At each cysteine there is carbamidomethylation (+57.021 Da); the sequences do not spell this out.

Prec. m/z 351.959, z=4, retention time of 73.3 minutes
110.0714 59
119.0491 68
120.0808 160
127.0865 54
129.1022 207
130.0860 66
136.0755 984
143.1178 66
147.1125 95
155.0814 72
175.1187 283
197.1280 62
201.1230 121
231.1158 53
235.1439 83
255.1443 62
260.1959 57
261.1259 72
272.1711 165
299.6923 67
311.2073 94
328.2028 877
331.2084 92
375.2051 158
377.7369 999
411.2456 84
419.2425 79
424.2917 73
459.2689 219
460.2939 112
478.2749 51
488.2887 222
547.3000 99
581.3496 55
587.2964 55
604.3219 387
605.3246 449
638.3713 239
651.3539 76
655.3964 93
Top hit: KVM[Oxidation]LYVGGLRPR
Confidence: 99%
PTMs: oxidation on M3
Formula: C63H109N19O15S
Calculated mass: 1403.8071 Da
Intensity explained: 67%
Bonds covered: 7 of 11
Order not fixed by the main ion series: K1-M3, G8-R10
Assigned peaks: y1 at 175.12 | y2 at 272.17 | y5²⁺ at 299.69 | y6 at 655.40 | y6²⁺ at 328.20 | y7²⁺ at 377.74 | y8²⁺ at 459.27 | b3 at 375.21 | b4 at 488.29 | b5 at 651.35 | y2-NH3 at 255.14 | y3-NH3 at 411.25 | y5-NH3 at 581.35 | y6-NH3 at 638.37 | b3-CH4SO at 311.21 | b4-CH4SO at 424.29 | a4 at 460.29 | internal-M[Oxidation]L at 261.13 | imm. Y at 136.08

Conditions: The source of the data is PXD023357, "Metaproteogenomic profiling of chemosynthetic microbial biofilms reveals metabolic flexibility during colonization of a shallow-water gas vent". Experimental condition: organism: microbial mat metagenome (Epsilon- and Gammaproteobacteria); material: filamentous microbial biofilm; setting: shallow-water marine gas vent, about 3 m depth; extract: total protein, Laemmli buffer and urea, in-gel trypsin digest; method: label-free nanoLC-MS/MS, C18, Q Exactive HF, data-dependent acquisition. enzyme=trypsin.